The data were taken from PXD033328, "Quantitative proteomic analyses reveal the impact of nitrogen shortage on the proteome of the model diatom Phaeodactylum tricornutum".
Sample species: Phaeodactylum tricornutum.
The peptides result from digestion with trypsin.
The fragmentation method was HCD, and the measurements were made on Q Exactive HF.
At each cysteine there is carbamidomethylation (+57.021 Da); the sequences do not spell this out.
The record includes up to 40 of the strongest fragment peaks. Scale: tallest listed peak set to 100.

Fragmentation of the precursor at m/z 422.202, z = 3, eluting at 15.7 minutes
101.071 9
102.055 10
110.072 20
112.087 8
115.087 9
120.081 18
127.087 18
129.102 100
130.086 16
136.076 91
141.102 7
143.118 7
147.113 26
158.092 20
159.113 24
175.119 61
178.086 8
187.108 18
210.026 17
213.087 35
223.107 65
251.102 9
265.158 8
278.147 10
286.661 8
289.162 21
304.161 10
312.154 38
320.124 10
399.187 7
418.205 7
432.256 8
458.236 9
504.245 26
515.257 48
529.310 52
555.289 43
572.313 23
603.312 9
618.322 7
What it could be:
* SYSVQANPEGGR - strong
PTMs: none
Explained intensity: 38%
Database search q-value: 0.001
Protein: Multifunctional fusion protein (rbcS, Q9TK51)
Protein positions: 127-138
Precursor neutral mass: 1263.584 Da
Order taken from the database: S1-Y2, S3-N7
Peak identities:
m/z 101.07: immonium Q
m/z 102.06: immonium E
m/z 112.09: immonium R-NH3
m/z 136.08: immonium Y
m/z 158.09: y1-NH3
m/z 175.12: y1
m/z 223.11: a2
m/z 251.10: b2
m/z 289.16: y3
m/z 320.12: b3-H2O
m/z 418.21: y4
m/z 515.26: y5